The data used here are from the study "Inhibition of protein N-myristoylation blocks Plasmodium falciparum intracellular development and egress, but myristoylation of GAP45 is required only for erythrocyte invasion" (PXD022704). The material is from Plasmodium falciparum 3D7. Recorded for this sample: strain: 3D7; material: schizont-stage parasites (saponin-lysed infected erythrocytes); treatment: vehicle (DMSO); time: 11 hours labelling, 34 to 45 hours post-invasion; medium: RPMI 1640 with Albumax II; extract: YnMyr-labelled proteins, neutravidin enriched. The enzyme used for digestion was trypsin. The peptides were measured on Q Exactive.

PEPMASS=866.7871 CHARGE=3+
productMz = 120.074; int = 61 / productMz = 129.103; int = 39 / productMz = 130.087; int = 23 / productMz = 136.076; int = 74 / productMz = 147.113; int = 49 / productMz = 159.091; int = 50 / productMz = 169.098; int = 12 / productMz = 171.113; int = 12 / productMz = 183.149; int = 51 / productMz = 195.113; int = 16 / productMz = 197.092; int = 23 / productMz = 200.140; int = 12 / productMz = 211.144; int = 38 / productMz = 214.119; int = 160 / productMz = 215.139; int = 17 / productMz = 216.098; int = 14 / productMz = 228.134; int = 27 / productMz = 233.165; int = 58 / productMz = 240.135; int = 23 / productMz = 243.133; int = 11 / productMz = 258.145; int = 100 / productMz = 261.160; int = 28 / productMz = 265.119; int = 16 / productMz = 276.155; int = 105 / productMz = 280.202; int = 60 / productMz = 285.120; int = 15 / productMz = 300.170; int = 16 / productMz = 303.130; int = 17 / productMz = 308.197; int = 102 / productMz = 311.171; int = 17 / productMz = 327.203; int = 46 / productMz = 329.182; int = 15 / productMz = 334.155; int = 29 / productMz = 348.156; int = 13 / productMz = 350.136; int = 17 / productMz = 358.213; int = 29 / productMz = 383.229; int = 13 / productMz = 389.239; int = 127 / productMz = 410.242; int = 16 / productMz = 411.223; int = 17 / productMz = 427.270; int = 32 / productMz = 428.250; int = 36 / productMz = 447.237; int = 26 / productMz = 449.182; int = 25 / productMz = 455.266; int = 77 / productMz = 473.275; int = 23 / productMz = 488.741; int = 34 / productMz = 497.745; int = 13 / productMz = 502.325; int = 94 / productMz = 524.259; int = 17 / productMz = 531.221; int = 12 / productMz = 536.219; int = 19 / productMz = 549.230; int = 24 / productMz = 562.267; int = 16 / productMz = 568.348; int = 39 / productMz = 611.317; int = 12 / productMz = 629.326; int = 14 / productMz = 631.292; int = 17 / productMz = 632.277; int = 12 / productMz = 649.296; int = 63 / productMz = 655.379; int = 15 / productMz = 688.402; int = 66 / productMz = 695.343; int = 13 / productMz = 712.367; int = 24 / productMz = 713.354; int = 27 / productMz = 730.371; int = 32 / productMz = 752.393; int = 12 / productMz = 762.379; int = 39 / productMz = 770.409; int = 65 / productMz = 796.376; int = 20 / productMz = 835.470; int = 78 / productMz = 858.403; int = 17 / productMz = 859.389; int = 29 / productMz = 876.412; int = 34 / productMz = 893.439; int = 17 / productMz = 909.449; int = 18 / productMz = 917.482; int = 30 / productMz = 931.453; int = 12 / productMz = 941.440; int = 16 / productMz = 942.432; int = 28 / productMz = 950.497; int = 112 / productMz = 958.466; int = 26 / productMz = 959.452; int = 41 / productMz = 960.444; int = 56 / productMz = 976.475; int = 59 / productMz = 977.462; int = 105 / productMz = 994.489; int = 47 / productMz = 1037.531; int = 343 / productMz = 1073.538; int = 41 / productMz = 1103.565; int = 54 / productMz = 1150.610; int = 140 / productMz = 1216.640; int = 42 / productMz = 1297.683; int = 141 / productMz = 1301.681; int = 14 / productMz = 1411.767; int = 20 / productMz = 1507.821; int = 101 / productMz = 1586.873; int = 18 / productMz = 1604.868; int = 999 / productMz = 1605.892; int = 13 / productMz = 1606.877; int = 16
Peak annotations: 129.103 [y1-H2O]; 130.087 [y1-NH3]; 136.076 [Imm-Y]; 147.113 [y1]; 159.091 [Imm-W]; 183.149 [internal PI-CO]; 195.113 [internal PP]; 197.092 [b2-NH3]; 200.140 [internal NL-CO]; 211.144 [internal PI]; 214.119 [b2]; 215.139 [internal LT]; 216.098 [internal NT]; 228.134 [internal NL]; 233.165 [internal IF-CO]; 243.133 [internal IE]; 258.145 [y2-H2O]; 261.160 [internal IF]; 265.119 [internal TY]; 276.155 [y2]; 285.120 [internal TSN-H2O]; 300.170 [internal WL]; 303.130 [internal TSN]; 308.197 [internal PPI]; 311.171 [internal NLT-H2O]; 327.203 [b3]; 329.182 [internal NLT]; 334.155 [internal FW]; 350.136 [internal SDF]; 358.213 [internal PIF]; 389.239 [y3]; 410.242 [b4-H2O]; 411.223 [b4-NH3]; 428.250 [b4]; 447.237 [internal FWL]; 449.182 [internal DFW]; 455.266 [internal PPIF]; 502.325 [y4]; 562.267 [internal DFWL]; 568.348 [internal PPIFL]; 611.317 [b6-H2O]; 629.326 [b6]; 655.379 [internal PPIFLS]; 688.402 [y5]; 712.367 [b7-H2O]; 730.371 [b7]; 835.470 [y6]; 876.412 [b8-NH3]; 893.439 [b8]; 950.497 [y7]; 976.475 [b9-H2O]; 977.462 [b9-NH3]; 994.489 [b9]; 1037.531 [y8]; 1150.610 [y9]; 1297.683 [y10]; 1301.681 [b12]; 1507.821 [y12]; 1586.873 [y13-H2O]; 1604.868 [y13]
Match: VNLTSNTYTPPIFLSDFWLIEK
P(correct): 99%
Modified residues: none
Calculated monoisotopic mass: 2597.3417 Da
Mass error: -0.9 ppm
Bond coverage: 18 of 21
Source protein: CLPTM1 domain-containing protein, putative (PF3D7_1137300, Q8IHZ2)
Location: 259-280
Measured neutral mass: 2597.339 Da
Order not shown by the fragments: V1-N2, S5-N6, P11-I12